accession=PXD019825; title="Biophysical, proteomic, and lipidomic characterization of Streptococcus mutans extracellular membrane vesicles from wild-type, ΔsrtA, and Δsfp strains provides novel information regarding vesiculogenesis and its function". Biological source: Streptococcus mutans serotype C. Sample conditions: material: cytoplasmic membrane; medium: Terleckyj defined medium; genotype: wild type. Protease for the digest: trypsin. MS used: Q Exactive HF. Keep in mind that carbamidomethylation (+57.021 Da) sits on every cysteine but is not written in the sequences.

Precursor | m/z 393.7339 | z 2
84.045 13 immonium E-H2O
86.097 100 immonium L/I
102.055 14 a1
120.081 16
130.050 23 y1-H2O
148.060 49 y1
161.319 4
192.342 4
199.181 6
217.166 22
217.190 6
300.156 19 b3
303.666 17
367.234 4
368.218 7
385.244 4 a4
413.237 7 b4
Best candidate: EGLLLIE
Est. probability: 0.95
Lower-ranked matches: none in contention
Molecular formula: C36H63N7O12; Precursor error: -0.3 ppm; Matched intensity: 73%; Backbone bonds with an ion: 3 of 6; Protein: Peptide deformylase (def, Q8DWC2); Residues: 198-204; Organism: Streptococcus mutans; Observed mass: 785.453 Da; Stretches of unproven order: E1-L3